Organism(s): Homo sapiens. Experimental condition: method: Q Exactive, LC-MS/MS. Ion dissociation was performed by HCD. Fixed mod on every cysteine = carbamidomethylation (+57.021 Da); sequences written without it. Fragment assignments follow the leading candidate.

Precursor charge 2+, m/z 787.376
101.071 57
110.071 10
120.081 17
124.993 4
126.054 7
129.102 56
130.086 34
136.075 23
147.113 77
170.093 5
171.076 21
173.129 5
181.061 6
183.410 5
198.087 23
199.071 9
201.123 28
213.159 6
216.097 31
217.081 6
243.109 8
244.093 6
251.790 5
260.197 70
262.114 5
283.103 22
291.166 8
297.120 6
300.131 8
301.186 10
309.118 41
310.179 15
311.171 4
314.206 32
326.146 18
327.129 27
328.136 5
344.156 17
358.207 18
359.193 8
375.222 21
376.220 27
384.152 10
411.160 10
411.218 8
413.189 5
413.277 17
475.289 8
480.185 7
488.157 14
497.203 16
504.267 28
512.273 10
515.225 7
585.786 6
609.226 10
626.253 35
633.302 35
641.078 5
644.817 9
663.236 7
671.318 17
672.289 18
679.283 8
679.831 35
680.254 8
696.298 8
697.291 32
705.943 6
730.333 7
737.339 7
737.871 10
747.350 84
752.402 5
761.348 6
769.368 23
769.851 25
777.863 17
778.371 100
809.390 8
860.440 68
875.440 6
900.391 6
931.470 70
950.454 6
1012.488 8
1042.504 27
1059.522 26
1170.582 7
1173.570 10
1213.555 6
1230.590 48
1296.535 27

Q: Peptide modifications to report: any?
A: No, there is none to report.

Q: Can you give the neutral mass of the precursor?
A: By the relation M = (m/z − 1.00728) × 2, M is 1572.737 Da.

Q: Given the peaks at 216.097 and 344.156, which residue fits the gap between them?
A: A residue mass of 128.059, that of glutamine (Q), matches the observed gap of 128.059.

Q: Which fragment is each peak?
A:
  147.11 y1
  260.20 y2
  375.22 y3
  504.27 y4
  633.30 y5
  747.35 y6
  860.44 y7
  931.47 y8
  1059.52 y9
  1173.57 y10
  1230.59 y11
  679.83 y12^2+
  216.10 b2
  344.16 b3
  515.23 b5
  129.10 y1-18
  130.09 y1-17
  730.33 y6-17
  1042.50 y9-17
  1213.56 y11-17
  671.32 y12-17^2+
  198.09 b2-18
  199.07 b2-17
  326.15 b3-18
  327.13 b3-17
  384.15 b4-17
  497.20 b5-18
  626.25 b6-17
  696.30 b7-18
  697.29 b7-17
  809.39 b8-18
  1296.54 b12-18
  101.07 a1
  778.37 parent-18^2+
  243.11 int(NQ)
  244.09 int(NE)
  300.13 int(QGN)

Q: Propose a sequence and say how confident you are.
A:
* QSQGNQALNEEDIK (99%)

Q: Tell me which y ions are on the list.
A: y1, y2, y3, y4, y5, y6, y7, y8, y9, y10, y11 and y12.

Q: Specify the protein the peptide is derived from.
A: Bile salt export pump (ABCB11, O95342), residues 657 to 670.